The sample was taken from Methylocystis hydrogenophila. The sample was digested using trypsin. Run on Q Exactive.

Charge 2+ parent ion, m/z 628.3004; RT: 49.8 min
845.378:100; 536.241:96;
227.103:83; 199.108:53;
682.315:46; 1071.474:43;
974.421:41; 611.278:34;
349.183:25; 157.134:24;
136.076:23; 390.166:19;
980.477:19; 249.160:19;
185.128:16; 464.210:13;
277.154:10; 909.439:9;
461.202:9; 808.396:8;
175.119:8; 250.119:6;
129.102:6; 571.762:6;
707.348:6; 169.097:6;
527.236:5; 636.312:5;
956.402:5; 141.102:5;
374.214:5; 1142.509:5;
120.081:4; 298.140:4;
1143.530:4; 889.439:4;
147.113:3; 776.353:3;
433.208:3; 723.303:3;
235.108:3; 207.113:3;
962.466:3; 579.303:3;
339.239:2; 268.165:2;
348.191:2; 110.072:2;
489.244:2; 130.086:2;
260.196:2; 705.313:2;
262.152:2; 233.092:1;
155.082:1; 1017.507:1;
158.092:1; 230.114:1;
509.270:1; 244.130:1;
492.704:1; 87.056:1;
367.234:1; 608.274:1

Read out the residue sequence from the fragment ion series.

At charge 2+, a precursor m/z of 628.3004 gives a neutral mass of 1254.586 Da.

y ions, from the C-terminus, starting at water plus a proton (19.018):
y1 175.119: +156.101 = R
y2 262.152: +87.033 = S
y3 349.183: +87.031 = S
y4 464.210: +115.027 = D
y5 611.278: +147.068 = F
y6 682.315: +71.037 = A
y7 845.378: +163.063 = Y
y8 974.421: +129.043 = E
y9 1071.474: +97.053 = P
y10 1142.509: +71.035 = A
Gap between the last y ion and the whole peptide (MH+): 113.08 = L/I

The spectrum matches IAPEYAFDSSR, whose calculated mass is 1254.588 Da. The steps do not tell L from I, so the letters chosen there are not shown by the ladders.

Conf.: 0.99
Marked peaks: immonium F = 120.081; immonium Y = 136.076; internal-AP-CO = 141.102; a2 = 157.134; y1-NH3 = 158.092; internal-AP = 169.097; y1 = 175.119; b2 = 185.128; internal-PE-CO = 199.108; internal-YA-CO = 207.113; internal-PE = 227.103; internal-YA = 235.108; y2 = 262.152; internal-APE = 298.140; y3 = 349.183; internal-PEY = 390.166; internal-APEY = 461.202; y4 = 464.210; y9-H2O²⁺ = 527.236; y9²⁺ = 536.241; y10²⁺ = 571.762; internal-PEYAF = 608.274; y5 = 611.278; y6 = 682.315; internal-PEYAFD = 723.303; y7 = 845.378; y8 = 974.421; y9 = 1071.474; y10 = 1142.509